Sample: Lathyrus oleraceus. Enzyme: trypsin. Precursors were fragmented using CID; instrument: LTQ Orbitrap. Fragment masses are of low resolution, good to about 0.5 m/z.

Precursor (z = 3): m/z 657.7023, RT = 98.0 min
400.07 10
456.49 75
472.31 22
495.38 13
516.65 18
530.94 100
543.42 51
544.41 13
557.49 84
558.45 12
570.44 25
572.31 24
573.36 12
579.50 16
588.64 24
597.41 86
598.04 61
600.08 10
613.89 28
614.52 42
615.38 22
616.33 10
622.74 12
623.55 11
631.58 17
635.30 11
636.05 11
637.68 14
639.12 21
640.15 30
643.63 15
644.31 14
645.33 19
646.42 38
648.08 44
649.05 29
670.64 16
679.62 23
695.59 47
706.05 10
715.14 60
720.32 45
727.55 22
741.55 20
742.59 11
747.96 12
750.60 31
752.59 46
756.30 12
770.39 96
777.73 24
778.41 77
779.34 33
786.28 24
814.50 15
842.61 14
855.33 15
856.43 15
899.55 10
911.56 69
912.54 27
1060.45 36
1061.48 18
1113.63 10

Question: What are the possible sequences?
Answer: YVHQHIPNAPSLAAALIR (prob. 0.99)

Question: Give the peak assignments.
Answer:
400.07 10 b3
456.49 75 y9++
472.31 22 y4
495.38 13 b8++
516.65 18 unknown
530.94 100 b9++
543.42 51 y5
544.41 13 y5 M+1
557.49 84 unknown
558.45 12 unknown
570.44 25 b10-H2O++ or y16+++
572.31 24 unknown
573.36 12 unknown
579.50 16 b10++
588.64 24 unknown
597.41 86 y12++
598.04 61 unknown
600.08 10 unknown
613.89 28 unknown
614.52 42 y6
615.38 22 y6 M+1
616.33 10 unknown
622.74 12 b11++
623.55 11 unknown
631.58 17 unknown
635.30 11 unknown
636.05 11 unknown
637.68 14 unknown
639.12 21 unknown
640.15 30 unknown
643.63 15 unknown
644.31 14 unknown
645.33 19 unknown
646.42 38 unknown
648.08 44 unknown
649.05 29 unknown
670.64 16 unknown
679.62 23 b12++
695.59 47 unknown
706.05 10 b13-H2O++
715.14 60 b13++
720.32 45 unknown
727.55 22 y7
741.55 20 b14-H2O++
742.59 11 unknown
747.96 12 unknown
750.60 31 b14++
752.59 46 unknown
756.30 12 unknown
770.39 96 unknown
777.73 24 unknown
778.41 77 b6
779.34 33 b6 M+1
786.28 24 b15++ or y15++
814.50 15 y8
842.61 14 b16++
855.33 15 y16++
856.43 15 unknown
899.55 10 unknown
911.56 69 y9
912.54 27 y9 M+1
1060.45 36 b9
1061.48 18 b9 M+1
1113.63 10 unknown

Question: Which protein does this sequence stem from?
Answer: Peroxidase (KIW84_075354, A0A9D4VTQ5, Pisum sativum), residues 44 to 61.

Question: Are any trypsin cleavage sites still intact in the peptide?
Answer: There are none.

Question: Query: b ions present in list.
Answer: b3, b6, b8, b9, b10, b11, b12, b13, b14 and b16.

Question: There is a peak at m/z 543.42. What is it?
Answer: What appears at m/z 543.42 is y5, namely the last 5 residues (AALIR), charge 1+.